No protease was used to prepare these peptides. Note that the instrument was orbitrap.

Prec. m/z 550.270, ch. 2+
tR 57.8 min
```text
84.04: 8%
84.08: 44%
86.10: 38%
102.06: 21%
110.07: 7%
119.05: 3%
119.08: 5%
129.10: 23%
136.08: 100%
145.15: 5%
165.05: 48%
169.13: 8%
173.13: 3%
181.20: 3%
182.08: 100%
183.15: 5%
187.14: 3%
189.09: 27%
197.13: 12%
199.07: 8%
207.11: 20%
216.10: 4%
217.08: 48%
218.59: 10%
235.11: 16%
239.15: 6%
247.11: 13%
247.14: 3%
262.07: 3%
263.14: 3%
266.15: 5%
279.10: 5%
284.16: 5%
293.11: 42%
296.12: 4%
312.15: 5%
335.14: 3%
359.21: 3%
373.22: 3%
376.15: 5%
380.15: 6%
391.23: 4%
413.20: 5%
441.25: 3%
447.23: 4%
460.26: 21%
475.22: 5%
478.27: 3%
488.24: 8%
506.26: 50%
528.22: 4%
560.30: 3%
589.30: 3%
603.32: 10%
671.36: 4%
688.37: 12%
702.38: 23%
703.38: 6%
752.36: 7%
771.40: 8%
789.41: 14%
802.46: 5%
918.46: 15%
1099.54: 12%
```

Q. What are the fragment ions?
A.
182.08 → y1 +Y
391.23 → b3 +KVY
506.26 → b4 +D
603.32 → b5 +P
702.38 → b6 +V
789.41 → b7 +S
918.46 → b8 +E
293.11 → y2-18
380.15 → y3-18
373.22 → b3-18
771.40 → b7-18
478.27 → a4
1099.54 → precursor
169.13 → int. PV-28
189.09 → int. SE-28
197.13 → int. PV
199.07 → int. SE-18
217.08 → int. SE
263.14 → int. VY
266.15 → int. PVS-18
279.10 → int. YD
284.16 → int. PVS
312.15 → int. DPV
376.15 → int. YDP
413.20 → int. PVSE
475.22 → int. VYDP
84.04 → imm(E-18)
84.08 → imm(K-17)
102.06 → imm(E)
136.08 → imm(Y)

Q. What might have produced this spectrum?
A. KVYDPVSEY
Match probability: 99%

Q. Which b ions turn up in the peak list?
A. b3, b4, b5, b6, b7 and b8.

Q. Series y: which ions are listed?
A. y1.

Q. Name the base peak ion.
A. The annotation at m/z 136.08 is imm(Y), which stands for the immonium ion of tyrosine.